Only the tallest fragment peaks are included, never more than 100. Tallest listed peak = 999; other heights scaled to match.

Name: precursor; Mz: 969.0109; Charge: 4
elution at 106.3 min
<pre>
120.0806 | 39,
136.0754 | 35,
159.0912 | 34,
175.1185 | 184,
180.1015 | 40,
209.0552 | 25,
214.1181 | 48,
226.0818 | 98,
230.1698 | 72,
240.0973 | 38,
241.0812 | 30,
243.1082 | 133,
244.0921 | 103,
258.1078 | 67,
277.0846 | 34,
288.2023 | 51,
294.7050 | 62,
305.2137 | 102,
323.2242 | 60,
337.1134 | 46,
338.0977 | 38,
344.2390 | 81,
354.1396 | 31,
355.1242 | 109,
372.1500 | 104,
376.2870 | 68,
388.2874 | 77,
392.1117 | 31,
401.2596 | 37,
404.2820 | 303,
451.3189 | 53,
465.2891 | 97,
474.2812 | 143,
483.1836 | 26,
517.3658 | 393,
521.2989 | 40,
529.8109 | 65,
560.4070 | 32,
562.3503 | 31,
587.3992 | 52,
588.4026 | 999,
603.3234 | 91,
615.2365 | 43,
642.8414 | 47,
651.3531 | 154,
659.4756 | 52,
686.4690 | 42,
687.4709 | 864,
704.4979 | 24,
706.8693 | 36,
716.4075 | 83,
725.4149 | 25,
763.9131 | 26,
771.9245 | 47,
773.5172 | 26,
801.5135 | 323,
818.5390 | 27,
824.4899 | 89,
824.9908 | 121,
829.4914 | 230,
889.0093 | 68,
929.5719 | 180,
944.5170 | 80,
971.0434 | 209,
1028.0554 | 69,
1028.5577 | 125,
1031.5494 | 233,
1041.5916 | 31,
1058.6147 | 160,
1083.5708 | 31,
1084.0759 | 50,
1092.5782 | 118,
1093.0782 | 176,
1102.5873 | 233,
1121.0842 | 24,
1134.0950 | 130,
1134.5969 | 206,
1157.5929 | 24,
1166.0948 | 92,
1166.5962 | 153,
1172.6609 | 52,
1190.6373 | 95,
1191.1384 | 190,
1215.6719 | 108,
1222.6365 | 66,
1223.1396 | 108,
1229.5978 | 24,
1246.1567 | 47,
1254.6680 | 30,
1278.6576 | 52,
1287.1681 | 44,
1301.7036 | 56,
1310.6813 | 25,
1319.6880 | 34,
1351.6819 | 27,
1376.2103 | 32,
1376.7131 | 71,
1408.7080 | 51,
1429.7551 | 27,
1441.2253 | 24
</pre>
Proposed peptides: {"(+304.21)-VLAVNQENEQLM(+15.99)EDYEK(+304.21)LASDLLEWIR": "99%"}
Formula: C159[13C]14H276N38[15N]4O55S | Monoisotopic mass: 3872.0163 Da | Mass error: -0.5 ppm | Share of listed intensity explained: 78% | Cleavages seen: 25 of 26 | From protein: Alpha-actinin-1 (ACTN1, P12814) | Taxon: Homo sapiens | Neutral mass: 3872.014 Da | Order not shown by the fragments: D14-Y15
Annotation: 588.4026 is b3, 687.4709 is b4, 517.3658 is b2, 801.5135 is b5, 404.2820 is b1, 1102.5873 is y9, 1031.5494 is y8, 829.4914 is y6, 1134.5969 is y16-CH4SO++ 13C, 1191.1384 is y17-CH4SO++ 13C, 175.1185 is y1, 929.5719 is b6, 1093.0782 is y15++ 13C, 1058.6147 is b7, 1166.5962 is y16++ 13C, 474.2812 is y3, 243.1082 is int. NQ, 1134.0950 is y16-CH4SO++, 1028.5577 is y14++ 13C, 824.9908 is y11++ 13C, 1092.5782 is y15++, 1215.6719 is y10, 1223.1396 is y17++ 13C, 372.1500 is int. NQE, 244.0921 is int. EN, 305.2137 is tag ion, 226.0818 is int. EN-H2O, 1190.6373 is y17-CH4SO++, 1166.0948 is y16++, 603.3234 is y4, 824.4899 is y11++, 716.4075 is y5, 944.5170 is y7, 1028.0554 is y14++, 376.2870 is a1, 889.0093 is y12++, 258.1078 is int. QE, 1222.6365 is y17++, 1301.7036 is b9, 1172.6609 is b8, 659.4756 is a4, 288.2023 is y2, 1084.0759 is y15-H2O++ 13C, 214.1181 is int. VN, 240.0973 is int. QE-H2O, 136.0754 is Imm-Y, 159.0912 is Imm-W, 277.0846 is int. M(+15.99)E, 560.4070 is a3, 1083.5708 is y15-H2O++, 1041.5916 is b7-NH3, 392.1117 is int. M(+15.99)ED, 562.3503 is int. EK(+304.21), 354.1396 is int. NQE-H2O, 1429.7551 is b10, 773.5172 is a5, 725.4149 is int. YEK(+304.21)

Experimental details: The origin of the sample is Homo sapiens. The protein sample was treated with trypsin for digestion. Precursors were fragmented using HCD; instrument: Orbitrap Exploris 480.